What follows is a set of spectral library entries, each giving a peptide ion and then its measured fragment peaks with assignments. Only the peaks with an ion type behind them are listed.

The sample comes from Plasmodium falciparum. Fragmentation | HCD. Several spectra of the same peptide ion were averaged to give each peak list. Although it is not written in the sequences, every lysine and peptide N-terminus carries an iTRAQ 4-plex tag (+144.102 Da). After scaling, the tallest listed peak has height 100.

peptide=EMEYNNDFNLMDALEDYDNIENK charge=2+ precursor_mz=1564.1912
136.076  27 (imm(Y))
145.109  39 (whole tag)
200.141  12 (int NL-CO)
216.099  14 (int EN-CO)
228.135  26 (int NL)
229.094  18 (int NN)
230.078  13 (int ND)
244.094  13 (int EN)
246.157  14 (a1)
274.153  35 (b1)
291.216  100 (y1)
388.232  14 (y2-NH3)
405.198  22 (b2)
405.259  50 (y2)
506.242  18 (a3)
516.293  14 (y3-H2O)
534.238  65 (b3)
534.304  22 (y3)
697.303  24 (b4)
761.431  23 (y5)
811.344  16 (b5)
876.461  12 (y6)
1039.525  12 (y7)
1040.416  25 (b7)
Estimated probability: 99%